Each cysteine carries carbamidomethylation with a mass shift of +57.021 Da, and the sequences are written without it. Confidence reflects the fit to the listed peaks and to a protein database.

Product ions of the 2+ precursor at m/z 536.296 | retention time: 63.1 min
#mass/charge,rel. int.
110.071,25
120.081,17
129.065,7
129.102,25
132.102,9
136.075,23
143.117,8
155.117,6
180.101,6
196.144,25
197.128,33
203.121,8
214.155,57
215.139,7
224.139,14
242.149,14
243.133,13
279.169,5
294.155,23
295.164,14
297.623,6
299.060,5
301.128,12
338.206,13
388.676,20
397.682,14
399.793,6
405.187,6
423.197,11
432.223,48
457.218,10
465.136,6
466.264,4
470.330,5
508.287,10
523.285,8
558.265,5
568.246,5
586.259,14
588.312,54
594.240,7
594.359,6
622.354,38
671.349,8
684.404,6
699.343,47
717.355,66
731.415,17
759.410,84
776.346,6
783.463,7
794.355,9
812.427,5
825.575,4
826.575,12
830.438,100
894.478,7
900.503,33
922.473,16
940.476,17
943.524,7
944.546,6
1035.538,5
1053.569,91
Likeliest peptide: QILEGVHYL 0.99
Theoretical neutral mass: 1070.5760 Da
Share of listed intensity explained: 60%
Bonds covered: 7 of 8
Measured neutral mass: 1070.577 Da
Stretches of unproven order: G5-V6
Labelled peaks: 110.07 [imm(H)], 132.10 [y1+], 136.08 [imm(Y)], 214.16 [a2+], 215.14 [internal LE-CO], 224.14 [b2-H2O+], 242.15 [b2+], 243.13 [internal LE], 294.16 [internal GVH], 295.16 [y2+], 301.13 [internal HY], 338.21 [b3-NH3+], 423.20 [internal EGVH], 432.22 [y3+], 457.22 [internal GVHY], 466.26 [b4-H2O+], 523.29 [b5-H2O+], 588.31 [y5+], 622.35 [b6-H2O+], 699.34 [y6-H2O+], 717.36 [y6+], 759.41 [b7-H2O+], 812.43 [y7-H2O+], 830.44 [y7+], 922.47 [b8-H2O+], 943.52 [y8+]

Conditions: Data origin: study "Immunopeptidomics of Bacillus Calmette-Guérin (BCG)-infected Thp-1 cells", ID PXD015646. The study looks for mycobacterial peptides presented by HLA molecules on THP-1 macrophages infected with BCG, to find new tuberculosis vaccine antigens. HLA class I (W6/32) peptides were eluted from infected cells under several conditions (live or heat-killed BCG, with or without IFN-gamma plus anti-IL10, harvested at 1 or 7 days). Each sample was split into two HPLC fraction pools. Conditions of this sample: organism: Homo sapiens infected with Mycobacterium bovis BCG; strain: THP-1; material: macrophage-like cells (PMA-differentiated); treatment: infection with BCG-GFP; extract: HLA class I-bound peptides (W6/32 immunoprecipitation); fraction: pooled even HPLC fractions. Was there a digestion step? No, the peptides were measured without protease treatment. MS/MS acquired on Orbitrap Fusion Lumos.